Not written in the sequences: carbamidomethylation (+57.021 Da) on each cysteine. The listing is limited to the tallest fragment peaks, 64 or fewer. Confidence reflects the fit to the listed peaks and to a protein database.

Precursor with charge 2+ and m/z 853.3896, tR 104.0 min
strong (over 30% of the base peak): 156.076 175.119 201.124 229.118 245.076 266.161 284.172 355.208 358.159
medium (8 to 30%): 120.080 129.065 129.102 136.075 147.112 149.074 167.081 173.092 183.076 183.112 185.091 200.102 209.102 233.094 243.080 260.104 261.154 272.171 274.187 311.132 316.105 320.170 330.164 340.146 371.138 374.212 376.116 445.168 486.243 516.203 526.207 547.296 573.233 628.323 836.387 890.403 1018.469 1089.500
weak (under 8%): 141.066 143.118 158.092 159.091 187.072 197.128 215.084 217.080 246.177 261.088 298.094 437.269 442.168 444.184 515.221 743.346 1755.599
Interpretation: LDEMQAQFDAAMAHK
Probability: 99%
Modifications: none; Formula: C72H112N20O24S2; Monoisotopic mass: 1704.7600 Da; Bonds covered: 11 of 14; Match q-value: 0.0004; Precursor neutral mass: 1704.765 Da; Order taken from the database: L1-D2, M4-Q5
Fragment assignments: 147.112 = y1, 284.172 = y2, 355.208 = y3, 486.243 = y4, 628.323 = y6, 743.346 = y7, 890.403 = y8, 1018.469 = y9, 1089.500 = y10, 229.118 = b2, 358.159 = b3, 129.102 = y1-H2O, 266.161 = y2-H2O, 340.146 = b3-H2O, 201.124 = a2, 330.164 = a3, 376.116 = int DEM, 120.080 = Imm-F

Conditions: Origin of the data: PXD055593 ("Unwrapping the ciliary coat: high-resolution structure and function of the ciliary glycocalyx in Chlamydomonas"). Source organism: Chlamydomonas reinhardtii. Conditions of this sample: strain: M32; genotype: wild type; material: isolated cilia. Proteolytic enzyme: trypsin. Instrument and fragmentation method: Q Exactive HF, HCD.